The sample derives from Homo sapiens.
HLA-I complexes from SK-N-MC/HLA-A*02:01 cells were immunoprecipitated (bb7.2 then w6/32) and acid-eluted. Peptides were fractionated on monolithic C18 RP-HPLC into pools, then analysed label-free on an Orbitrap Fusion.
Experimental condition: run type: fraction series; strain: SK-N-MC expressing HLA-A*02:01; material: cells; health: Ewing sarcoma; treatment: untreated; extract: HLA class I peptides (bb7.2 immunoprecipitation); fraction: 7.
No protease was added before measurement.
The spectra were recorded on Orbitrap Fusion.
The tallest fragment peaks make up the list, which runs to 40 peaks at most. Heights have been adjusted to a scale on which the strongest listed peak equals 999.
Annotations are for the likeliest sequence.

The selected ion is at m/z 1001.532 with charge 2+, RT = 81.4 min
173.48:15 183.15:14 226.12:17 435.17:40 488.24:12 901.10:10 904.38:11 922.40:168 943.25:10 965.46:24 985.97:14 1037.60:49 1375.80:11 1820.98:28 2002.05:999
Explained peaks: 965.46: y9; 1037.60: b10; 1375.80: b13 +PQI; 1820.98: b18; 2002.05: precursor
Likeliest peptide: GAQPILSKLEPQIASASEY (toss-up)
Neutral mass: 2001.049 Da